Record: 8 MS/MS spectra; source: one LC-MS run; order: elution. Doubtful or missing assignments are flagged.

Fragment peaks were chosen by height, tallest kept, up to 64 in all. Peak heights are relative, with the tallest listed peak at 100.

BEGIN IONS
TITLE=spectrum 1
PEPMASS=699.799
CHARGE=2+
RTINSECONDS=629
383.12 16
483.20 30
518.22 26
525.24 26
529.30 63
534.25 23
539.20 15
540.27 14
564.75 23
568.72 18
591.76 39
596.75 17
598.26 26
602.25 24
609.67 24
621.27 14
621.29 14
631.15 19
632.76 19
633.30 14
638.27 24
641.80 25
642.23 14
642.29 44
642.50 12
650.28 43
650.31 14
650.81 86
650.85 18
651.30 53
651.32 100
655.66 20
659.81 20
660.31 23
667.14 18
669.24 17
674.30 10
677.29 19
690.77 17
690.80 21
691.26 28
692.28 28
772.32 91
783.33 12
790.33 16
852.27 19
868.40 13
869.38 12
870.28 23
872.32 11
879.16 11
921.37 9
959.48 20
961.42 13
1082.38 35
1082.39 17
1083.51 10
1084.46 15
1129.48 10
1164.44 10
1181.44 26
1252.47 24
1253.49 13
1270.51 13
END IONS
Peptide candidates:
  DTDQRSS[Phospho]PDVAK, probability 75%
  DTDQRS[Phospho]SPDVAK, probability 20%
Peak annotations (best match): 525.24 = y_9-H2O^2, 529.30 = y_5, 534.25 = y_9^2, 539.20 = int(QRSS[Phospho]), 591.76 = y_10^2, 598.26 = b_5-H2O, 642.29 = y_11^2, 650.81 = precursor-H3PO4^2, 651.32 = precursor-H3PO4^2 iso1, 690.80 = precursor-H2O^2, 772.32 = b_7-H3PO4, 783.33 = y_7, 852.27 = b_7-H2O, 869.38 = b_8-H3PO4, 870.28 = b_7, 1082.38 = b_9, 1181.44 = b_10, 1252.47 = b_11

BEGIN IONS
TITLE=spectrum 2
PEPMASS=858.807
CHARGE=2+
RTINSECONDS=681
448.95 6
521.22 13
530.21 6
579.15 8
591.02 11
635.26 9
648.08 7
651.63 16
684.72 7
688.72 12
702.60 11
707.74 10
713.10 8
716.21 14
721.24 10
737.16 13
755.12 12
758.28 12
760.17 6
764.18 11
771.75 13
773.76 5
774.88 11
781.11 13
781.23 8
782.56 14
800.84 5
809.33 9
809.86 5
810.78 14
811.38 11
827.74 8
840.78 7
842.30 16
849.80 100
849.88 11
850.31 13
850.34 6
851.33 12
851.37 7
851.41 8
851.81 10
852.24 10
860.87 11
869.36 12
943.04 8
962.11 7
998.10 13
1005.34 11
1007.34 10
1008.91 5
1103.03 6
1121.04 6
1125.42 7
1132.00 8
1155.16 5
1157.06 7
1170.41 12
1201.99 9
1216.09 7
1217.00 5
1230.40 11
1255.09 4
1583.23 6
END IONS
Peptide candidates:
  EHS[Phospho]PDSDAYNSGDDK, probability 55%
Peak annotations: 521.22 = y_5, 635.26 = y_6, 849.80 = precursor-H2O^2, 869.36 = y_8

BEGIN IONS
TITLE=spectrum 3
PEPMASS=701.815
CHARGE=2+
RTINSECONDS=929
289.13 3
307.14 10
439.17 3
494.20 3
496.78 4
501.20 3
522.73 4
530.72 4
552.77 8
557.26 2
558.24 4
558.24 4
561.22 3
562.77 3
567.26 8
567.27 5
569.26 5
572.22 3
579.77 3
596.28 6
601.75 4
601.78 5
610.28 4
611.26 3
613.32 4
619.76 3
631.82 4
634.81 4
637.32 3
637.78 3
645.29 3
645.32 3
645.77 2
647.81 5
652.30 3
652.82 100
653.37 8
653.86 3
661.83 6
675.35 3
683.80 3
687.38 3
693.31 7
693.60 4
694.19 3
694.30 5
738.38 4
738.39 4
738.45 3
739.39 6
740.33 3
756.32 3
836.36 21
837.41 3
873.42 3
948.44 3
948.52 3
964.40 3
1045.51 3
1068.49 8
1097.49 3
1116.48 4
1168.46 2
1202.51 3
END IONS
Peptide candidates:
  LSSAGPRS[Phospho]PYC[Carbamidomethyl]K, probability 98%
Peak annotations: 289.13 = y_2-H2O, 307.14 = y_2, 494.20 = y_7^2, 522.73 = y_8^2, 552.77 = y_10-H3PO4^2, 558.24 = y_9^2, 567.26 = y_4, 579.77 = b_11-H3PO4^2, 596.28 = y_11-H3PO4^2, 601.75 = y_10^2, 619.76 = b_11-H2O^2, 652.82 = precursor-H3PO4^2, 693.31 = precursor-NH3^2, 738.39 = b_8-H3PO4, 836.36 = b_8, 1202.51 = y_10

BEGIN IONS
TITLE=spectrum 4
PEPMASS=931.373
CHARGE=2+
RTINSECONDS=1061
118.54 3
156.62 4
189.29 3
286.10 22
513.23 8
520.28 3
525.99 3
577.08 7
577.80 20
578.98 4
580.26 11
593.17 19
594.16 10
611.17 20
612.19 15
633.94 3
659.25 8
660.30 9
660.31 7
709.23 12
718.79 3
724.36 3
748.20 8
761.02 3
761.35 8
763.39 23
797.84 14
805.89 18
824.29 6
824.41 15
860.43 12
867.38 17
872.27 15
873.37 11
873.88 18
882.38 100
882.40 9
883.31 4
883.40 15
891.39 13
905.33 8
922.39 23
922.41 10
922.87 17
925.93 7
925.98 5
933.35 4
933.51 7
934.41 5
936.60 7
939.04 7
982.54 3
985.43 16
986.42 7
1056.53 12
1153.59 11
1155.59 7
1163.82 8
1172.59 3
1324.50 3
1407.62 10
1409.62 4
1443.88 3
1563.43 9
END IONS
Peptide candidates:
  S[Phospho]EASSS[Phospho]PPVVTSSSHSR, probability 65%
  S[Phospho]EASS[Phospho]SPPVVTSSSHSR, probability 20%
Peak annotations (best match): 611.17 = b_6-H3PO4, 660.30 = y_6, 761.35 = y_7, 882.38 = precursor-H3PO4^2, 1056.53 = y_10, 1153.59 = y_11, 1407.62 = y_13

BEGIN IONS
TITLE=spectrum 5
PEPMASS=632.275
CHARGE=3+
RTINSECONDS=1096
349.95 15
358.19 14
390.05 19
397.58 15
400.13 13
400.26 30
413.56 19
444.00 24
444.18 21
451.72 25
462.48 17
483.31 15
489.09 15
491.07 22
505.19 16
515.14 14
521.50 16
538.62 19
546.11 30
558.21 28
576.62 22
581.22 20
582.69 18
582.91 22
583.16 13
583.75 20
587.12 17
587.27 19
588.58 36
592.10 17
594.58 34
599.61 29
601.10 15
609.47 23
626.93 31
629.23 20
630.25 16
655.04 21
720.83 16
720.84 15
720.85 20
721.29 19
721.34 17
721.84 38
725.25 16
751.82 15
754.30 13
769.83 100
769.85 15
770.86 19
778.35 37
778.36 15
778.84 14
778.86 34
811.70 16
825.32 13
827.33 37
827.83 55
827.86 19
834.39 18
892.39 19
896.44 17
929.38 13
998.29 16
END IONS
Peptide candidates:
  IQDPTEDAEAEDT[Phospho]PRK, probability 90%
Peak annotations: 400.26 = y_3, 483.31 = y_4-H3PO4, 594.58 = y_15^3, 599.61 = precursor-H3PO4^3, 720.84 = y_13-H3PO4^2, 721.29 = y_12^2, 721.34 = y_13-H3PO4^2 iso1, 769.83 = y_13^2, 778.35 = y_14-H3PO4^2, 827.33 = y_14^2, 827.83 = y_14^2 iso1

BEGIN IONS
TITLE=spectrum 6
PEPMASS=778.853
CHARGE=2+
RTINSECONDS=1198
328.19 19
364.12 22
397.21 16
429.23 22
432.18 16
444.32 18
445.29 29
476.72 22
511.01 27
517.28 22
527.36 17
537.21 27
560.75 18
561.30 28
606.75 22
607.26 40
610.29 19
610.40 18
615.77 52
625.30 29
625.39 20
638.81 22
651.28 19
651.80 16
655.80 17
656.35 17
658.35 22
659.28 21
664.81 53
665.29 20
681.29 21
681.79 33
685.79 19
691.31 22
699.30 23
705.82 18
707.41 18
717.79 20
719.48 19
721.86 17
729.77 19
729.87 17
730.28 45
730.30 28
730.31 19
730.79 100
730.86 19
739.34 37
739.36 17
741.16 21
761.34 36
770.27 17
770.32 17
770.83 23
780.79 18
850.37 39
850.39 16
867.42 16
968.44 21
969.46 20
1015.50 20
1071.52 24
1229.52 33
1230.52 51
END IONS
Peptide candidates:
  EVVC[Carbamidomethyl]TTQNT[Phospho]PTVK, probability 60%
  EVVC[Carbamidomethyl]TTQNTPT[Phospho]VK, probability 30%
Peak annotations (best match): 328.19 = b_3, 606.75 = y_10-NH3^2, 625.30 = y_5, 655.80 = y_11-H2O^2, 664.81 = y_11^2, 705.82 = y_12-NH3^2, 729.87 = precursor-H3PO4^2, 739.34 = y_6, 850.37 = y_7-NH3, 968.44 = y_8, 1229.52 = y_10

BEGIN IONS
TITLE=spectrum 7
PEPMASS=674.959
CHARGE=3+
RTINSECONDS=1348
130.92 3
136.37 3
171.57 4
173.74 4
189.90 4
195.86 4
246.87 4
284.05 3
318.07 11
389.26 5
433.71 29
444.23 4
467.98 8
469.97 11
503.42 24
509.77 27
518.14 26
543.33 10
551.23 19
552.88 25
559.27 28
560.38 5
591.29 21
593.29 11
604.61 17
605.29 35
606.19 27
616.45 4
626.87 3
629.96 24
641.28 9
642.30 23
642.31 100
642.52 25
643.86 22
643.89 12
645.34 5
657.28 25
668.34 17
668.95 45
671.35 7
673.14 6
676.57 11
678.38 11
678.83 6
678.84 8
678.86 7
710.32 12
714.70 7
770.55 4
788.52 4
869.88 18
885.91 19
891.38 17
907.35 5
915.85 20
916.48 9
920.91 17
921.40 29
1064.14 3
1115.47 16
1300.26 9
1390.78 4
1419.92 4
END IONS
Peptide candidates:
  [Acetyl]-AAGGDHGSPDSYRS[Phospho]PLASR, probability 70%
  [Acetyl]-AAGGDHGSPDSY[Phospho]RSPLASR, probability 10%
  [Acetyl]-AAGGDHGSPDSYRSPLAS[Phospho]R, probability 10%
Peak annotations (best match): 433.71 = y_7^2, 509.77 = y_9-H3PO4^2, 543.33 = y_5, 551.23 = b_6, 642.31 = precursor-H3PO4^3, 657.28 = b_13^2, 668.95 = precursor-H2O^3, 710.32 = y_6, 891.38 = y_16^2, 907.35 = b_10

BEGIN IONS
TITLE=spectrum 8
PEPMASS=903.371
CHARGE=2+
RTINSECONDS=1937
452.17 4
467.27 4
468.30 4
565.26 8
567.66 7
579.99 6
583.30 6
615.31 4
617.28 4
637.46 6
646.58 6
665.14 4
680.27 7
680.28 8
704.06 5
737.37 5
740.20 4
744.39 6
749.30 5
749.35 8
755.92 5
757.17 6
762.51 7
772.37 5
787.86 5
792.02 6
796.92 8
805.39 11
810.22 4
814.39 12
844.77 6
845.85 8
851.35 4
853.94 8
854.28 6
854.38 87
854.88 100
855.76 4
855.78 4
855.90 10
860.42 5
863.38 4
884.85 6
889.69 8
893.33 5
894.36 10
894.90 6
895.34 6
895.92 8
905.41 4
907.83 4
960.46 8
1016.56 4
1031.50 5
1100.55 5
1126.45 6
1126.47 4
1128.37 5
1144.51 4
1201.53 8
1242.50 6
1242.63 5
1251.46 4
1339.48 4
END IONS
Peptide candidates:
  RNT[Phospho]IDSTSSFS[Phospho]QFR, probability 35%
  RNT[Phospho]IDS[Phospho]TSSFSQFR, probability 25%
  RNT[Phospho]IDSTSS[Phospho]FSQFR, probability 20%
  RNT[Phospho]IDSTS[Phospho]SFSQFR, probability 10%
Peak annotations (best match): 452.17 = b_3, 467.27 = b_4-H3PO4, 565.26 = b_4, 680.28 = b_5, 749.30 = b_6-H2O, 851.35 = y_6, 854.38 = precursor-H3PO4^2, 854.88 = precursor-H3PO4^2 iso1, 894.36 = precursor-H2O^2, 1126.45 = y_9, 1339.48 = b_11-NH3

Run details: Sampled organism(s): Homo sapiens. The sample: strain: HEK293T; material: cell lysate; extract: TiO2 phosphopeptide enrichment; genotype: GFP only (control). enzyme=trypsin.